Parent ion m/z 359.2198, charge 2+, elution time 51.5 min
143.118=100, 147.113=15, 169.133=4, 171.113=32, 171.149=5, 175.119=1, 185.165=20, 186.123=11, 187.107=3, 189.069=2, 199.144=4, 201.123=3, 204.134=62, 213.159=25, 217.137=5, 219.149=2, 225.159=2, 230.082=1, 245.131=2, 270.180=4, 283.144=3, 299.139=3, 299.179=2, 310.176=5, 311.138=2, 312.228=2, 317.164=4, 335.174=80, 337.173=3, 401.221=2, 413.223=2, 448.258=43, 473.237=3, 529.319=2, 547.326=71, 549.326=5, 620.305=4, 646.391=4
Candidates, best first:
  AVVLMGK: secure
Modifications: none | Molecular formula: C32H60N8O8S | Monoisotopic mass: 716.4255 Da | Share of listed intensity explained: 91% | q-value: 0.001 | Protein: Large ribosomal subunit protein uL10 (Rplp0, P19945) | Location: 51-57 | Protein's organism: Rattus norvegicus
Annotated peaks:
y1: 147.11
y2: 204.13
y3: 335.17
y4: 448.26
y5: 547.33
y6: 646.39
b2: 171.11
b3: 270.18
y2-H2O: 186.12
y2-NH3: 187.11
y3-H2O: 317.16
a2: 143.12
internal VV-CO: 171.15
internal VL-CO: 185.17
internal MG: 189.07
internal VV: 199.14
internal VL: 213.16
internal LM-CO: 217.14
internal LM: 245.13
internal VVL: 312.23
internal VLMG: 401.22

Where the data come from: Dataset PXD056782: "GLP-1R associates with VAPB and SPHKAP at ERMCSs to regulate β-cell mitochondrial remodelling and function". The sample is from Rattus norvegicus. The digest was prepared with trypsin. Fragmentation was carried out by HCD, with Q Exactive as the instrument.